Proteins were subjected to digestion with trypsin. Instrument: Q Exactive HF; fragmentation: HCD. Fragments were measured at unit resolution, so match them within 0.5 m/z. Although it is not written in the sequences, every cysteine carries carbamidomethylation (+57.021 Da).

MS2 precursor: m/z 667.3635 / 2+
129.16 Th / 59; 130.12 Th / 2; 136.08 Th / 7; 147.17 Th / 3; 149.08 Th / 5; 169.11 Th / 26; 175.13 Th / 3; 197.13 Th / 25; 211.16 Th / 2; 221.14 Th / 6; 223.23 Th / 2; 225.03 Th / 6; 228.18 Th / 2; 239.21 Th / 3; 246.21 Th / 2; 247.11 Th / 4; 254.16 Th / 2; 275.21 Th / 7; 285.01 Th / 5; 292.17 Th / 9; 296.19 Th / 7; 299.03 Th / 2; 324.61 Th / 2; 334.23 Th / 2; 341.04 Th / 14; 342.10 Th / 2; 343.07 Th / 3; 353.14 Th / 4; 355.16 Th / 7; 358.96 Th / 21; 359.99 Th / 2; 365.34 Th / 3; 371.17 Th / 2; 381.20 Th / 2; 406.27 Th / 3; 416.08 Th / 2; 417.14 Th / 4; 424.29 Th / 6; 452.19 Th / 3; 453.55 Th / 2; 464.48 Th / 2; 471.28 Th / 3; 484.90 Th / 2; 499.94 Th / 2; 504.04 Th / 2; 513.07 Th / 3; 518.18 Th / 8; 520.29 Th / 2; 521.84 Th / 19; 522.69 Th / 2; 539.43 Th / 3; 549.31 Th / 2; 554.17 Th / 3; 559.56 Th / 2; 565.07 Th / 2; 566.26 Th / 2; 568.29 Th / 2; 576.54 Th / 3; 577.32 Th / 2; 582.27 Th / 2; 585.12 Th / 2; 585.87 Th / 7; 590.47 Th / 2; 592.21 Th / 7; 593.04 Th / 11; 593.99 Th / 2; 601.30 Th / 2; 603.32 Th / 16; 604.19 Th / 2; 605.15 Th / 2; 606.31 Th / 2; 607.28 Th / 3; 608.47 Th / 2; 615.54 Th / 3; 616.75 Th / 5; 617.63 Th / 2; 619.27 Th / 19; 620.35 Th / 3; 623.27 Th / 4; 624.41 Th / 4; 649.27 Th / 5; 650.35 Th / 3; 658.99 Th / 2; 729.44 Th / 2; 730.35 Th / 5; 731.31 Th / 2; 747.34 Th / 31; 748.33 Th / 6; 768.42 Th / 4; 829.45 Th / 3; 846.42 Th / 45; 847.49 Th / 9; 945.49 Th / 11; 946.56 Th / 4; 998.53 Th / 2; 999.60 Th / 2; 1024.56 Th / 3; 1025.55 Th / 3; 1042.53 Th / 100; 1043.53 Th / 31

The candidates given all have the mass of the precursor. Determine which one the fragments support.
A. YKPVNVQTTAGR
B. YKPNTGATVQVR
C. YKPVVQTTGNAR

Choice C (YKPVVQTTGNAR). The b and y ions that match come to 8 for A, 11 for B and 13 for C.

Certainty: 99%
Fragment assignments: 175.13 is y1, 417.14 is y4, 518.18 is y5, 619.27 is y6, 747.34 is y7, 846.42 is y8, 945.49 is y9, 1042.53 is y10, 521.84 is y10^2, 292.17 is b2, 601.30 is y6-H2O, 730.35 is y7-NH3, 1024.56 is y10-H2O, 1025.55 is y10-NH3, 371.17 is b3-H2O, 471.28 is b4-NH3, 620.35 is y6+i, 731.31 is y7-NH3+i, 748.33 is y7+i, 847.49 is y8+i, 1043.53 is y10+i